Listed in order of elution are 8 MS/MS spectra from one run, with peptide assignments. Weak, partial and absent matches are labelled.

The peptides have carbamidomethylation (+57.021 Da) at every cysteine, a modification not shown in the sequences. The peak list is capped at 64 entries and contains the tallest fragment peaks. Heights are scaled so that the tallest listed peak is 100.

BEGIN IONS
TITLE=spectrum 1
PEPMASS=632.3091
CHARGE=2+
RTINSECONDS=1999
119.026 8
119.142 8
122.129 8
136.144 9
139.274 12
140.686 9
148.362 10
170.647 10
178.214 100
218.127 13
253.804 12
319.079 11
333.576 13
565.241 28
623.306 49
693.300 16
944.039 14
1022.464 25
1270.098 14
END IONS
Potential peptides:
1. QISK(gg)QGMSDR (confidence 90%)
Elemental formula: C49H86N18O19S
Monoisotopic mass: 1262.6037 Da
Explained intensity: 32%
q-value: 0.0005
Protein match: Helicase ARIP4 (RAD54L2, Q9Y4B4)
Residues whose order the peaks leave open: Q1-I2, S3-K4, G6-R10
Assigned peaks:
prec-H2O++ 623.306
y5 565.241
y8 1022.464
y6 693.300

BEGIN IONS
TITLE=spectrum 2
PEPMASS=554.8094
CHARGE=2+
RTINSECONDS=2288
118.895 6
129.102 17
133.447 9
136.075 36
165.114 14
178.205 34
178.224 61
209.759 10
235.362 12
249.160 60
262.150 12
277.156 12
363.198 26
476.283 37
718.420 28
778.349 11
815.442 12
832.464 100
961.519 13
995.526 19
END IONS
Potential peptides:
1. LYNK(gg)ITSR (confidence 99%)
Elemental formula: C48H81N15O15
Monoisotopic mass: 1107.6037 Da
Explained intensity: 65%
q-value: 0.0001
Protein match: Polyribonucleotide 5'-hydroxyl-kinase Clp1 (CLP1, Q92989)
Residues whose order the peaks leave open: S7-R8
Assigned peaks:
y6 832.464
a2 249.160
y4 476.283
Y immonium 136.075
y5 718.420
y3 363.198
y7 995.526
y6-NH3 815.442
y2 262.150
b2 277.156

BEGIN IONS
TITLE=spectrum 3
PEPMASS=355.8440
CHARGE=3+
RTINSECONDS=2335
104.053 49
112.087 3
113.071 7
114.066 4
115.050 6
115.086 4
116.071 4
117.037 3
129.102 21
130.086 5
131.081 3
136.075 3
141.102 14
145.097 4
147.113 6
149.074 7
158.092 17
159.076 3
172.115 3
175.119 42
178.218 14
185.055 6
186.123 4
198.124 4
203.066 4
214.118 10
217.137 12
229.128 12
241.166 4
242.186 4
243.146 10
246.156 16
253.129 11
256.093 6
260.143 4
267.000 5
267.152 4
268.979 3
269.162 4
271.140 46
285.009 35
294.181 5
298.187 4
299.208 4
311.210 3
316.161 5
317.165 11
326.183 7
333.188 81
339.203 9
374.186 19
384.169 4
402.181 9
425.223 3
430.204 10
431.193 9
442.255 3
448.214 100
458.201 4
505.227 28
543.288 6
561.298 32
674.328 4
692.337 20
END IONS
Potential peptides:
1. MK(gg)MIDSAR (confidence 99%)
Elemental formula: C42H76N14O14S2
Monoisotopic mass: 1064.5107 Da
Explained intensity: 58%
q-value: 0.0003
Protein match: DNA-dependent protein kinase catalytic subunit (PRKDC, P78527)
Residues whose order the peaks leave open: M1-K2
Assigned peaks:
y4 448.214
y3 333.188
M immonium 104.053
y1 175.119
y5 561.298
b3 505.227
y6 692.337
b2 374.186
y1-NH3 158.092
y2 246.156
y2-NH3 229.128
y4-H2O 430.204
y4-NH3 431.193
y5-H2O 543.288
int DS-H2O 185.055
y3-NH3 316.161
y6-H2O 674.328
int DS 203.066
int SA 159.076
R-NH3 immonium 112.087
int SA-CO 131.081

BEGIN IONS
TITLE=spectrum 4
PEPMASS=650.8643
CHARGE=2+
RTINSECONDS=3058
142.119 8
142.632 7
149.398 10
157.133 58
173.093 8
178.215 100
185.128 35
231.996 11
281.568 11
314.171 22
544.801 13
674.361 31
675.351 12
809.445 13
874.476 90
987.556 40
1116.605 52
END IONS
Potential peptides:
1. AIELSLK(gg)EQR (confidence 90%)
Elemental formula: C55H97N17O19
Monoisotopic mass: 1299.7147 Da
Explained intensity: 63%
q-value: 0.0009
Protein match: Signal transducing adapter molecule 1 (STAM, Q92783)
Residues whose order the peaks leave open: A1-I2, S5-L6, K7-R10
Assigned peaks:
y6 874.476
a2 157.133
y8 1116.605
y7 987.556
b2 185.128
y4 674.361
b3 314.171

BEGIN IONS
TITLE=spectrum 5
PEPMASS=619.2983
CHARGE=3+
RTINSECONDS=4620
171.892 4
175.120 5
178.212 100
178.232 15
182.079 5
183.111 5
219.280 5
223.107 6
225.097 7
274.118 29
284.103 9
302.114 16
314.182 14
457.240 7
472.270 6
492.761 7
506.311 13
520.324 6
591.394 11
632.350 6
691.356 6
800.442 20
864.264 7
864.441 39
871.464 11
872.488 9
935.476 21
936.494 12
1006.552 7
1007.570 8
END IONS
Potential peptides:
1. DWYDVK(gg)APAM(ox)FNIR (confidence 90%)
Elemental formula: C84H122N22O24S
Monoisotopic mass: 1854.8723 Da
Explained intensity: 37%
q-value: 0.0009
Protein match: Small ribosomal subunit protein eS1 (RPS3A, P61247)
Residues whose order the peaks leave open: D1-W2, Y3-K6, P8-I13
Assigned peaks:
y7 864.441
a2 274.118
y8 935.476
y7-CH4SO 800.442
b2 302.114
b2-H2O 284.103
int DVK(gg) 457.240
y5-CH4SO 632.350
y1 175.120

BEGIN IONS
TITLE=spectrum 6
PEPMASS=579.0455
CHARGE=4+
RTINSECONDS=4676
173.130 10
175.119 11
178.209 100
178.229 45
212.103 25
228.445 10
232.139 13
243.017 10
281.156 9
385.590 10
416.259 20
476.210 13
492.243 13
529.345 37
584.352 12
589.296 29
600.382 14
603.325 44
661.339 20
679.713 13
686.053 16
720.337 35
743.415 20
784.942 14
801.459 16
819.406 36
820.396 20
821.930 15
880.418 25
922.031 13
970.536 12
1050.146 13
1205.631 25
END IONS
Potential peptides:
1. KEFSPFGSITSAK(gg)VMLEDGR (confidence 90%)
Elemental formula: C101H161N27O33S
Monoisotopic mass: 2312.1471 Da
Explained intensity: 24%
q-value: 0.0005
Protein match: Polyadenylate-binding protein 4 (PABPC4, Q13310)
Residues whose order the peaks leave open: K1-S4, F6-S8, I9-K13, M15-L16, E17-D18
Assigned peaks:
y7 819.406
y6 720.337
b5 589.296
b8 880.418
b4 492.243
y4 476.210
y2 232.139
y1 175.119

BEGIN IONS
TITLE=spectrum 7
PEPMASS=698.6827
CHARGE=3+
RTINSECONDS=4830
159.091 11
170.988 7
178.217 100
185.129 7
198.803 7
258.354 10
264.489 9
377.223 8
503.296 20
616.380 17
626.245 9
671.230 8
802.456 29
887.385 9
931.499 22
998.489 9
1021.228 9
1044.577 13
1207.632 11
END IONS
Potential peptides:
1. QEVDNGMLYLEWINK(gg)K (confidence 90%)
Elemental formula: C93H144N24O29S
Monoisotopic mass: 2093.0252 Da
Explained intensity: 45%
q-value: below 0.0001
Protein match: Apoptotic protease-activating factor 1 (APAF1, O14727)
Residues whose order the peaks leave open: Q1-L8, N14-K16
Assigned peaks:
y5 802.456
y6 931.499
y3 503.296
y4 616.380
y7 1044.577
W immonium 159.091
y8 1207.632
b6-NH3 626.245
b8 887.385

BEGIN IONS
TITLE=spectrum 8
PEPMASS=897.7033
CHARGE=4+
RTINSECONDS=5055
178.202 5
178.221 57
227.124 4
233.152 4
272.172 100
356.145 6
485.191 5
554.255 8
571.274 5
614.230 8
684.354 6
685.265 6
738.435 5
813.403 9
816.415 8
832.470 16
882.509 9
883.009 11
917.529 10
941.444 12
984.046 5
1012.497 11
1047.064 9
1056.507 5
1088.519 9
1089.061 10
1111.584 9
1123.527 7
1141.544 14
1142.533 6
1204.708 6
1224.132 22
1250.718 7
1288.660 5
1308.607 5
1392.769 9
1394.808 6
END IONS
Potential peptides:
1. QAIEELEGAAEPEEEEAVGMPKPLQK(gg)VLADPR (confidence 80%)
2. QAIEELEGAAEPEEEEAVGMPK(gg)PLQKVLADPR (confidence 10%)
Protein match: Rho guanine nucleotide exchange factor 40 (ARHGEF40, Q8TER5)
Assigned peaks under the best match:
y2 272.172
y21++ 1224.132
y14++ 832.470
b11 1141.544
b9 941.444
b10 1012.497
y16++ 917.529
b7 813.403
b5-NH3 554.255
int PEEEE 614.230
y21+++ 816.415
b11-H2O 1123.527
y10 1250.718
b6 684.354
int PEEEEA 685.265
int EPE 356.145
y22++ 1288.660
y12++ 738.435
b5 571.274
int EPEE 485.191

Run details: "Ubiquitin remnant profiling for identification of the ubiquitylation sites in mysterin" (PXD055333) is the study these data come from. The sample is from Homo sapiens. Recorded for this sample: strain: HEK293T; material: cells; genotype: mysterin RING finger mutant (H4014N) overexpression; extract: K-ε-GG ubiquitin remnant peptide enrichment. Proteolytic enzyme: trypsin. Mass spectrometer Orbitrap Fusion Lumos, fragmentation HCD.